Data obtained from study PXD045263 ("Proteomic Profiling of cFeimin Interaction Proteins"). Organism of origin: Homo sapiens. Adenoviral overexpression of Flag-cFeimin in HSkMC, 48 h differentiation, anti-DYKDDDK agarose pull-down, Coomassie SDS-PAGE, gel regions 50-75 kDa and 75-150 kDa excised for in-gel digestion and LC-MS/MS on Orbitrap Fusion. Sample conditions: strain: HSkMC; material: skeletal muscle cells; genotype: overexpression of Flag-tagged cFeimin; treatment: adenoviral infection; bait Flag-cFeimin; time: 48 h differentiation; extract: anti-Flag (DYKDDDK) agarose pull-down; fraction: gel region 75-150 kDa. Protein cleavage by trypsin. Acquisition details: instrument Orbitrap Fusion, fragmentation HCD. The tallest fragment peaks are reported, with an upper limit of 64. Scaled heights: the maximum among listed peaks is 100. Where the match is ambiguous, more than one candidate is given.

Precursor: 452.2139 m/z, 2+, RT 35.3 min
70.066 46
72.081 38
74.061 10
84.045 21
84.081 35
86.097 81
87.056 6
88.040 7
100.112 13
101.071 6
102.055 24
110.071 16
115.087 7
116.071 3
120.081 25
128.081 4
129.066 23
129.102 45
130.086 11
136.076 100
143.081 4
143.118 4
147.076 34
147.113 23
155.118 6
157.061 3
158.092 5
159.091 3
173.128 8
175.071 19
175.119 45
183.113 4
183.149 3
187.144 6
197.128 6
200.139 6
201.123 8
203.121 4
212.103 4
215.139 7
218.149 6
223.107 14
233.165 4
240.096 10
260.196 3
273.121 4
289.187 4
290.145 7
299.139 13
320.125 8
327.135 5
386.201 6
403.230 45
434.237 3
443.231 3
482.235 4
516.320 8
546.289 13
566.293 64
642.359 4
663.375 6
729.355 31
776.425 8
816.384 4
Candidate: SSGDGPDLR
How sure: 0.55
Fragment annotation:
86.097 imm L/I
70.066 imm P
403.230 y3
175.119 y1
147.076 a2
729.355 y7
175.071 b2
88.040 imm D
386.201 y3-NH3
158.092 y1-NH3
816.384 y8
157.061 b2-H2O